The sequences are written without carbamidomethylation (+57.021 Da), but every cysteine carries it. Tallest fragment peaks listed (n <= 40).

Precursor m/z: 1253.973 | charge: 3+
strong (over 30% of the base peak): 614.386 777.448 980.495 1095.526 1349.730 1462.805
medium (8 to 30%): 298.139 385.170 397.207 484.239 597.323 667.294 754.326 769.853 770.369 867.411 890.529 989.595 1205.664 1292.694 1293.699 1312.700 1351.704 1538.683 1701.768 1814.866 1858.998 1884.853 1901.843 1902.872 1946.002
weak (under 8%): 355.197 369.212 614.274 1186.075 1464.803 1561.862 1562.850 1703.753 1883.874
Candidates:
  HMQNGVSLIDPMNTYISPEAVIGSDTVIYPGTVIK	99%
PTMs: none | Explained intensity: 85% | Bonds covered: 18 of 34 | Source protein: Bifunctional protein GlmU (glmU, A0ABM5M3B8) | Location: 248-282 | Organism: Bacillus atrophaeus | Observed mass: 3758.897 Da
Fragment ions:
- int. PEA, 298.139
- int. PGTV, 355.197
- int. SPEA, 385.170
- int. PEAV, 397.207
- y6, 614.386
- b6, 667.294
- b7, 754.326
- b14++, 769.853
- y7, 777.448
- b8, 867.411
- y8, 890.529
- b9, 980.495
- y9, 989.595
- b10, 1095.526
- y11, 1205.664
- y12, 1292.694
- y12 isotope, 1293.699
- y13, 1349.730
- y14, 1462.805
- b14, 1538.683
- y15, 1561.862
- b15, 1701.768
- b16, 1814.866
- y18, 1858.998
- b17-H2O, 1883.874
- b17-NH3, 1884.853
- b17, 1901.843
- y19, 1946.002

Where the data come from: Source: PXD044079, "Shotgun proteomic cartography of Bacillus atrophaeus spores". The sample is from Bacillus atrophaeus ATCC 9372. Sample conditions: strain: ATCC 9372; material: spores; extract: SDS-PAGE single band, trypsin digest. Protease used: trypsin. Data were collected on Q Exactive HF.